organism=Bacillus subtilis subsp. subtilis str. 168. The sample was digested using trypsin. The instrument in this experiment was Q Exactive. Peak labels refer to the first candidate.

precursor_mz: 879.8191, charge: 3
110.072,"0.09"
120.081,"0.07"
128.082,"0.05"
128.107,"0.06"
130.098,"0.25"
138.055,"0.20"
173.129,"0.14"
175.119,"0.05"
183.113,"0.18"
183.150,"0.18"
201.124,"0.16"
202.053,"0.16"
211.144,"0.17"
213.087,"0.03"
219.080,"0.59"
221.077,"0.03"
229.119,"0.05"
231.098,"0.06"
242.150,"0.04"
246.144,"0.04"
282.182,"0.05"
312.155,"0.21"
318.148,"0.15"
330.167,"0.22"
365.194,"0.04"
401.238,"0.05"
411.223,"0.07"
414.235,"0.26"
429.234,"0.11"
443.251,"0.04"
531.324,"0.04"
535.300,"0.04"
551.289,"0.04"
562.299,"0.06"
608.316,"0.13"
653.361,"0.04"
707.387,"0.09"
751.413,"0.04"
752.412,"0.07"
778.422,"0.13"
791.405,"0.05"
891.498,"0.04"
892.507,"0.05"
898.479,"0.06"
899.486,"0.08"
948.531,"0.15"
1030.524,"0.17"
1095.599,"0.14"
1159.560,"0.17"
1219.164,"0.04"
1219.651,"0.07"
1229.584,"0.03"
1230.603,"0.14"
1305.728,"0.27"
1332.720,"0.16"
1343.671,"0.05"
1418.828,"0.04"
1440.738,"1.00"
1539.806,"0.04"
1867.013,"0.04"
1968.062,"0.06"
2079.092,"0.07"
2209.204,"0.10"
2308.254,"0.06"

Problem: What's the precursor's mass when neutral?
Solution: M = (m/z − 1.00728) × 3 = 2636.435 Da.

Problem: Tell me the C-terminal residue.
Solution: Leucine or isoleucine, written L/I.

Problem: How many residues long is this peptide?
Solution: Number of residues: 25.

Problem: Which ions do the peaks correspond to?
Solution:
- 246.144: y2
- 414.235: y4
- 551.289: y5
- 608.316: y6
- 707.387: y7
- 778.422: y8
- 891.498: y9
- 948.531: y10
- 1095.599: y11
- 1305.728: y13
- 653.361: y13++
- 1418.828: y14
- 1867.013: y18
- 1968.062: y19
- 2209.204: y21
- 2308.254: y22
- 1219.164: y23++
- 201.124: b2
- 330.167: b3
- 429.234: b4
- 1219.651: b11
- 1332.720: b12
- 229.119: y2-NH3
- 2079.092: y20-NH3
- 183.113: b2-H2O
- 312.155: b3-H2O
- 411.223: b4-H2O
- 173.129: a2
- 401.238: a4
- 183.150: internal LP-CO
- 211.144: internal LP
- 213.087: internal PD
- 231.098: internal TE
- 242.150: internal LQ
- 365.194: internal AVGH
- 443.251: internal TEVL
- 562.299: internal PDHVL
- 110.072: imm(H)
- 120.081: imm(F)

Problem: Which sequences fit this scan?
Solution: VTEVLQTPDHVLPLFGLAVGHPANL - 99%

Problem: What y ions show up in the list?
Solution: y2, y4, y5, y6, y7, y8, y9, y10, y11, y13, y14, y18, y19, y21, y22 and y23.

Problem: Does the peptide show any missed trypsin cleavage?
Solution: None present.

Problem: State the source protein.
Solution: FMN reductase (NADPH) (nfrA1, P39605), residues 145 to 169.

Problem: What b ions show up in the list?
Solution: b2, b3, b4, b11 and b12.